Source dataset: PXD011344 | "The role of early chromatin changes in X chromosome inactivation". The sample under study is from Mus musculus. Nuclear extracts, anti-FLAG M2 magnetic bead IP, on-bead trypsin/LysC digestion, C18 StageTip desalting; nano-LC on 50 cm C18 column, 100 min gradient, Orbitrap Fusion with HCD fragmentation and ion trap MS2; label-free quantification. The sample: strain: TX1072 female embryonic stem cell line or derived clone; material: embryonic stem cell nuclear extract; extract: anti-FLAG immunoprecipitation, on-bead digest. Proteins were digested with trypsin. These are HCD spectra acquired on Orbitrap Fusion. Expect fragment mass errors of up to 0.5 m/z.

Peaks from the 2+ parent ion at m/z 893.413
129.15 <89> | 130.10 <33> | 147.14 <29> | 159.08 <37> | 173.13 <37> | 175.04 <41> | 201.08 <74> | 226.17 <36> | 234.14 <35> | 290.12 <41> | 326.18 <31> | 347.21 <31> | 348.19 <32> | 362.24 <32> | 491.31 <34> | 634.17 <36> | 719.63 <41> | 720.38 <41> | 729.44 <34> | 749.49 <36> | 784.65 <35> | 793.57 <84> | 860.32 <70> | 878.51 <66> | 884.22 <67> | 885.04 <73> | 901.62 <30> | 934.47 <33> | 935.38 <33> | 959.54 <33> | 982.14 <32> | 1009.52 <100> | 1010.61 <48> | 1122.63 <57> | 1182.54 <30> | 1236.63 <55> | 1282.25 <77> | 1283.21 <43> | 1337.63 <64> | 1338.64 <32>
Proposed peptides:
1. AEFTTNLMEEEEKSK | very strong, 99%
PTMs: none
Monoisotopic mass: 1784.8138 Da
Matched intensity: 52%
Bonds covered: 12 of 14
Protein match: Myosin-9 (Myh9, Q8VDD5)
Measured neutral mass: 1784.811 Da
Order not shown by the fragments: A1-E2
Identified fragments: y1-18 (129.15), y1 (147.14), a2 (173.13), b2 (201.08), y2 (234.14), b3 (348.19), y3 (362.24), y4 (491.31), y6 (749.49), y13^2+ (793.57), y7 (878.51), precursor-18^2+ (884.22), y8 (1009.52), y8 13C (1010.61), y9 (1122.63), y10 (1236.63), y11 (1337.63), y11 13C (1338.64)